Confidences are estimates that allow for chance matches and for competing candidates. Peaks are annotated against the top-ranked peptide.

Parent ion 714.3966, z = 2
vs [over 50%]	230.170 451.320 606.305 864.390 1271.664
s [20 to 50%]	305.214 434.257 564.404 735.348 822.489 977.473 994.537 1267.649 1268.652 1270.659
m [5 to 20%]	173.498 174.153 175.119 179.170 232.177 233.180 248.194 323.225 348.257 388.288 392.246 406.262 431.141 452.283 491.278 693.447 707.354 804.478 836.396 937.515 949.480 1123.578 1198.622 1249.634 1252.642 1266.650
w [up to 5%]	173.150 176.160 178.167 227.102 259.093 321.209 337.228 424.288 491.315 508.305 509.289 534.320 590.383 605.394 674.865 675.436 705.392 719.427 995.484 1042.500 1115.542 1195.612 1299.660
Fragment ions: {"y1 +K[+304.2071]": 451.320, "y2 +I": 564.404, "y3 +E": 693.447, "y4 +E": 822.489, "y5 +D": 937.515, "y6 +G": 994.537, "b1 +[+304.2071]-E": 434.257, "b2 +G": 491.278, "b3 +D": 606.305, "b4 +E": 735.348, "b5 +E": 864.390, "b6 +I": 977.473, "y3-H2O": 675.436, "y4-H2O": 804.478, "a1": 406.262, "a4": 707.354, "a5": 836.396, "a6": 949.480, "precursor-H2O^2+": 705.392, "internal EE": 259.093, "internal GDEE": 431.141, "cleaved tag": 305.214}
ID: [+304.2071]-EGDEEIK[+304.2071]
Conf.: almost certain
Mods: a TMTpro tag on the N-terminus and a TMTpro tag on K7
Molecular formula: C49[13C]14H104N10[15N]4O22
Calculated mass: 1426.7801 Da
Precursor mass error: -1.0 ppm
Bonds covered: 6 of 6
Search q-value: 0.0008
Stretches of unproven order: none

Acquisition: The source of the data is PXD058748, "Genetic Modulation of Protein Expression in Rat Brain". The sample analysed here came from Rattus norvegicus. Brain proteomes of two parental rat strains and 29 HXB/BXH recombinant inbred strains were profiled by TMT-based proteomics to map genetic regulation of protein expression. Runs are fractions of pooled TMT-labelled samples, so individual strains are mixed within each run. The sample: material: whole brain. The digest was prepared with trypsin. Instrument: Orbitrap Fusion (fragmentation by HCD).